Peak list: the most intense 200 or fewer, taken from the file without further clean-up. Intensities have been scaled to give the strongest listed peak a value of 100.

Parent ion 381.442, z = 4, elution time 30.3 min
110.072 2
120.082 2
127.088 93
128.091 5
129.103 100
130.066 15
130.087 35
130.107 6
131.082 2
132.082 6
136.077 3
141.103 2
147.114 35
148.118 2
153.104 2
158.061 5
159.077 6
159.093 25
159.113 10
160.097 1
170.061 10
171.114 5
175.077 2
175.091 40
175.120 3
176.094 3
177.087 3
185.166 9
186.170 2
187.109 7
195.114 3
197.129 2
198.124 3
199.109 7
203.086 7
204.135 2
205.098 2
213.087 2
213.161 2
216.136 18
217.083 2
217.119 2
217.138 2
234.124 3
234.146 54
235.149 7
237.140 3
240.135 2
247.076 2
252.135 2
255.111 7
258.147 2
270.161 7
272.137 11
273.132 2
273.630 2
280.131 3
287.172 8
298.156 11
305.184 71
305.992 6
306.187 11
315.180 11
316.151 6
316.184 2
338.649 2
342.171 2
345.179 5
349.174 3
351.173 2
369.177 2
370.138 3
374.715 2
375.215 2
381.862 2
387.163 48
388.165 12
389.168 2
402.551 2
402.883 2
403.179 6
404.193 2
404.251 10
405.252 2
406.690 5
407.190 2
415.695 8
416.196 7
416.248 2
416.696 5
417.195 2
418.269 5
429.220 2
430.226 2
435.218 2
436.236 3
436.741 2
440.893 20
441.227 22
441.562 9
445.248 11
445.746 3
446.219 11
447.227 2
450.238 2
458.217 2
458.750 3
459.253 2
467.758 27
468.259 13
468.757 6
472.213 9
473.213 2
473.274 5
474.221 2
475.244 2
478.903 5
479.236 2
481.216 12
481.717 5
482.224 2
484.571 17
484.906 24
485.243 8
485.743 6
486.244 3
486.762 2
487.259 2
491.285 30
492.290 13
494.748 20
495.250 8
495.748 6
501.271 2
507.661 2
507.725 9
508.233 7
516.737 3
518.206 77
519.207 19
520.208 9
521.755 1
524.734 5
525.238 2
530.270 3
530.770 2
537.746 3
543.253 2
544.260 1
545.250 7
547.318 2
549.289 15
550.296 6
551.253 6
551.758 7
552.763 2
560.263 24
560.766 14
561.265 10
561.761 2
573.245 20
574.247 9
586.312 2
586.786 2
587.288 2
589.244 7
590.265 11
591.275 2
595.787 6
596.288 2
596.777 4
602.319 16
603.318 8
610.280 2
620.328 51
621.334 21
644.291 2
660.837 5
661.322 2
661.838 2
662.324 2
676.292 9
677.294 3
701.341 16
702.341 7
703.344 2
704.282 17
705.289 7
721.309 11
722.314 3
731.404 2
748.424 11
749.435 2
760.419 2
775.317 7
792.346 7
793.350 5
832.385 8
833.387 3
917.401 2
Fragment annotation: 129.103 y(1)-H2O+; 130.087 y(1)-NH3+; 130.107 y(1)-H2O+ isotope; 147.114 y(1)+; 148.118 y(1)+ isotope; 159.093 imm W; 160.097 imm W isotope; 175.091 a(2)+; 176.094 a(2)+ isotope; 203.086 b(2)+; 216.136 y(2)-H2O+; 217.119 y(2)-NH3+; 217.138 y(2)-H2O+ isotope; 234.146 y(2)+; 235.149 y(2)+ isotope; 237.140 y(5)-H2O++; 240.135 int SVA-H2O; 258.147 int SVA; 287.172 y(3)-H2O+; 305.184 y(3)+; 306.187 y(3)+ isotope; 316.151 int ESV; 345.179 int KES; 374.715 y(7)++; 375.215 y(7)++ isotope; 387.163 int DRD; 388.165 int DRD isotope; 389.168 int DRD 2nd isotope; 402.551 y(10)+++; 402.883 y(10)+++ isotope; 403.179 int MDR; 404.251 y(4)+; 405.252 y(4)+ isotope; 440.893 y(11)+++; 441.227 y(11)+++ isotope; 441.562 y(11)+++ 2nd isotope; 446.219 a(4)+; 458.217 int RDW; 458.750 y(8)-H2O++; 459.253 y(8)-H2O++ isotope; 467.758 y(8)++; 468.259 y(8)++ isotope; 468.757 y(8)++ 2nd isotope; 473.274 y(5)-H2O+; 474.221 b(4)+; 484.571 y(12)+++; 484.906 y(12)+++ isotope; 485.243 y(12)+++ 2nd isotope; 491.285 y(5)+; 492.290 y(5)+ isotope; 507.725 b(8)-H2O++; 516.737 b(8)++; 518.206 int MDRD; 519.207 int MDRD isotope; 520.208 int MDRD 2nd isotope; 551.253 b(9)-H2O++; 551.758 b(9)-H2O++ isotope; 573.245 int DRDW; 574.247 int DRDW isotope; 586.312 int RDWK; 589.244 b(5)+; 602.319 y(6)-H2O+; 603.318 y(6)-H2O+ isotope; 620.328 y(6)+; 621.334 y(6)+ isotope; 660.837 y(11)++; 731.404 y(7)-NH3+; 748.424 y(7)+; 775.317 b(6)+
Suggested sequence: AMDRDWKESVASK
Assignment confidence: high
Modifications: none
Taxon: Homo sapiens
Neutral mass: 1521.739 Da
Order not fixed by the main ion series: none

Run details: In terms of species, the sample is from Homo sapiens. Which fragmentation method? HCD.